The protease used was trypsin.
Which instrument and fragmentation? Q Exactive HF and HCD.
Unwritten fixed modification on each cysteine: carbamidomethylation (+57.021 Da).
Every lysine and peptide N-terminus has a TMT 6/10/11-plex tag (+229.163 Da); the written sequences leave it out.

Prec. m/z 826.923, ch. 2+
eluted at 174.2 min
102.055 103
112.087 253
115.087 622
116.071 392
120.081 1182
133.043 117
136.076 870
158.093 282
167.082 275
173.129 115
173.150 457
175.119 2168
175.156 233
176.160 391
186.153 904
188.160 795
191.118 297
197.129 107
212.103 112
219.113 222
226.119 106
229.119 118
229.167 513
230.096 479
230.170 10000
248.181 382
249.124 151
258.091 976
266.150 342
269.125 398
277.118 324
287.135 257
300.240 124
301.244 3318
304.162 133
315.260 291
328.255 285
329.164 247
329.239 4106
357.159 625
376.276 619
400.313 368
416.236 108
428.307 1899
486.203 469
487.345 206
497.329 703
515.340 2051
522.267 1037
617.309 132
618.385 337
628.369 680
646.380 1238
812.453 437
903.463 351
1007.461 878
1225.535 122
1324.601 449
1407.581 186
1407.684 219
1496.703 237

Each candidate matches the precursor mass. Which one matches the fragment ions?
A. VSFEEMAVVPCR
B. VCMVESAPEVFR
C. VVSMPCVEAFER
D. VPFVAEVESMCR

VVSMPCVEAFER, labeled C. Matches among the b and y ions: 3 for A, 3 for B, 11 for C and 3 for D.

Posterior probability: 99%
What each peak is: 102.055 [immonium E], 112.087 [immonium R-NH3], 120.081 [immonium F], 133.043 [immonium C(cam)], 158.093 [y1-NH3], 175.119 [y1], 191.118 [AF-CO internal], 219.113 [AF internal], 229.119 [VE internal], 230.096 [PC-CO internal], 230.170 [cleaved tag], 249.124 [FE-CO internal], 258.091 [PC internal], 277.118 [FE internal], 287.135 [y2-NH3], 301.244 [a1], 304.162 [y2], 329.239 [b1], 357.159 [PCV internal], 400.313 [a2], 428.307 [b2], 486.203 [PCVE internal], 487.345 [a3], 497.329 [b3-H2O], 515.340 [b3], 522.267 [y4], 618.385 [a4], 628.369 [b4-H2O], 646.380 [b4], 903.463 [b6], 1007.461 [y8], 1225.535 [y10], 1324.601 [y11]